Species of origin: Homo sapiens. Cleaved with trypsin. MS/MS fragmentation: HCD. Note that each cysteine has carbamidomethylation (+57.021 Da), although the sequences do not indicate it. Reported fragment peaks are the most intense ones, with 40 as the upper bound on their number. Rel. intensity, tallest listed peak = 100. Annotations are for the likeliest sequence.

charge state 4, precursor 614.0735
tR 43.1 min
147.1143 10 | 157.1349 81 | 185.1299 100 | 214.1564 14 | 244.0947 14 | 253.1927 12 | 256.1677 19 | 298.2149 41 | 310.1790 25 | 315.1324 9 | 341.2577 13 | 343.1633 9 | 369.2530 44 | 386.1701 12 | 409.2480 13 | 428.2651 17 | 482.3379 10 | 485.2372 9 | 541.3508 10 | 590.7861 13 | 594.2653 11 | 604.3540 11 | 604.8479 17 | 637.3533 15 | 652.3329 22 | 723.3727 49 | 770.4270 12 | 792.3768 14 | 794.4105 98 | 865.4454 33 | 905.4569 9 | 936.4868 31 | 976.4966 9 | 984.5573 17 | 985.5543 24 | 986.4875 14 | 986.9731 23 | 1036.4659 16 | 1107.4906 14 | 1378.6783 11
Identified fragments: 147.1143 y1; 157.1349 a2; 185.1299 b2; 244.0947 internal NE; 256.1677 internal AIA; 298.2149 b3; 310.1790 y2; 315.1324 internal ANE; 341.2577 a4; 343.1633 internal NEV; 369.2530 b4; 386.1701 internal AANE; 409.2480 y3; 482.3379 b5; 590.7861 y11²⁺; 637.3533 b13²⁺; 652.3329 y5; 723.3727 y6; 794.4105 y7; 865.4454 y8; 936.4868 y9; 1378.6783 y13
Likeliest peptide: LAIALGDAVNHPTPM(ox)AAAANEVYK (99%)
Mods: oxidation on M15 | Chemical formula: C108H173N29O34S | Monoisotopic mass: 2452.2420 Da | Precursor mass error: +9.3 ppm | Bond coverage: 14 of 23 | Stretches of unproven order: L1-A2, G6-H11, P12-T13, P14-M15, N20-E21